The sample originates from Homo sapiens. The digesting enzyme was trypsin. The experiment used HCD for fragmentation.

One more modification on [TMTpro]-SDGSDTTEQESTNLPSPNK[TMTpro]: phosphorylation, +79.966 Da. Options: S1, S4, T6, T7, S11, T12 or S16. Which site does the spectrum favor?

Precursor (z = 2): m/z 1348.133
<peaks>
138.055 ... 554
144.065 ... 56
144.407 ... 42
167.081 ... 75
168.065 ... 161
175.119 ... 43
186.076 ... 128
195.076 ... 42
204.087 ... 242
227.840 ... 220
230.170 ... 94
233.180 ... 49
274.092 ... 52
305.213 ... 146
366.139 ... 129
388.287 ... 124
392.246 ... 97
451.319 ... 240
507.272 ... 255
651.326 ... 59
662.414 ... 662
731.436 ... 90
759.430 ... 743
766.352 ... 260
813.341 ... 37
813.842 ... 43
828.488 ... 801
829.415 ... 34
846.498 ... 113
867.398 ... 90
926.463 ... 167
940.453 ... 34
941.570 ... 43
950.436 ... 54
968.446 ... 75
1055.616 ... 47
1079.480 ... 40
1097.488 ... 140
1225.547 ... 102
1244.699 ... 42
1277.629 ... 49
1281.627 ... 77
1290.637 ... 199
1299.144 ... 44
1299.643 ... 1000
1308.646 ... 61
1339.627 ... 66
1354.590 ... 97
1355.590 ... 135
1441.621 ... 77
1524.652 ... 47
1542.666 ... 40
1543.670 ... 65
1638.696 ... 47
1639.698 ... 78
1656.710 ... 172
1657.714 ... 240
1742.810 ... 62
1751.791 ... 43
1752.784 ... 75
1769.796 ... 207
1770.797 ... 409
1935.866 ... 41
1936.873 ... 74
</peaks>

What is seen for y5 at 926.463, b13 at 1656.710 and b14 at 1769.796 fits S16 and does not fit T12. There is a fit between y5 at 926.463, b13 at 1656.710 and b14 at 1769.796 and S16, and none between y5 at 926.463, b13 at 1656.710 and b14 at 1769.796 and S11. Modification at S16 explains y5 at 926.463, b13 at 1656.710 and b14 at 1769.796; modification at T7 does not. S16 is the site: [TMTpro]-SDGSDTTEQESTNLPS[Phospho]PNK[TMTpro].

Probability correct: 99%
Fragment assignments:
- whole tag, 305.213
- b1, 392.246
- y1, 451.319
- b2, 507.272
- b4, 651.326
- y3, 662.414
- y4-H3PO4, 731.436
- b5, 766.352
- y5-H3PO4, 828.488
- y4, 829.415
- b6, 867.398
- y5, 926.463
- a7, 940.453
- y6-H3PO4, 941.570
- b7-H2O, 950.436
- b7, 968.446
- y7-H3PO4, 1055.616
- b8-H2O, 1079.480
- b8, 1097.488
- b9, 1225.547
- parent-H3PO4++, 1299.144
- parent-NH3++, 1339.627
- b10, 1354.590
- b10 13C, 1355.590
- b11, 1441.621
- b12-H2O, 1524.652
- b12, 1542.666
- b12 13C, 1543.670
- b13-H2O, 1638.696
- b13-NH3, 1639.698
- b13, 1656.710
- b13 13C, 1657.714
- b14-H2O, 1751.791
- b14-H2O 13C, 1752.784
- b14, 1769.796
- b14 13C, 1770.797
- b16-H3PO4, 1935.866
- b16-H3PO4 13C, 1936.873